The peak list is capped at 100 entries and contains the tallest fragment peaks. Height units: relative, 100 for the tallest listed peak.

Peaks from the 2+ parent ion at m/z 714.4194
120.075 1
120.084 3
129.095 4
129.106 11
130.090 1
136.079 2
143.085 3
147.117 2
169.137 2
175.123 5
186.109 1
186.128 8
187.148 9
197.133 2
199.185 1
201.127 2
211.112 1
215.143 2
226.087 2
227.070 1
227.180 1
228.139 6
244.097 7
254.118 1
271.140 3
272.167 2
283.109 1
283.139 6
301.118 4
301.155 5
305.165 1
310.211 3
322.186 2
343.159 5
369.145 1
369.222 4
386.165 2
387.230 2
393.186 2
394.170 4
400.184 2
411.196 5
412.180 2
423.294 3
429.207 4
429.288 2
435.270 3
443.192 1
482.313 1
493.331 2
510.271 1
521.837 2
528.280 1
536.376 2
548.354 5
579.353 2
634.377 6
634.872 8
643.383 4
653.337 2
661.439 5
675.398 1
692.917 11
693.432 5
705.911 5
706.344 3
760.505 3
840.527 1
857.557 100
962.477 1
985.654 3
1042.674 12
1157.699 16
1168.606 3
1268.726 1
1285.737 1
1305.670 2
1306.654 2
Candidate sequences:
1) [Carbamyl]-VQDGKPVILLFR [99%]
Theoretical neutral mass: 1426.8296 Da
Bonds covered: 10 of 11
Protein: Aladin (AAAS, Q9NRG9)
Location: 421-432
Peak identities: 271.14 b2, 310.21 internal PVI, 322.19 y2, 386.17 b3, 423.29 internal PVIL, 429.21 internal QDGK, 435.27 y3, 493.33 y8^2+, 521.84 y9^2+, 536.38 internal PVILL, 548.35 y4, 579.35 y10^2+, 634.38 y11-18^2+, 634.87 y11-17^2+, 643.38 y11^2+, 661.44 y5, 705.91 precursor-17^2+, 760.51 y6, 840.53 y7-17, 857.56 y7, 985.65 y8, 1042.67 y9, 1157.70 y10, 1268.73 y11-17

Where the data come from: The biological source of the sample is Homo sapiens. Proteolysis was carried out with trypsin. Fragmented using HCD.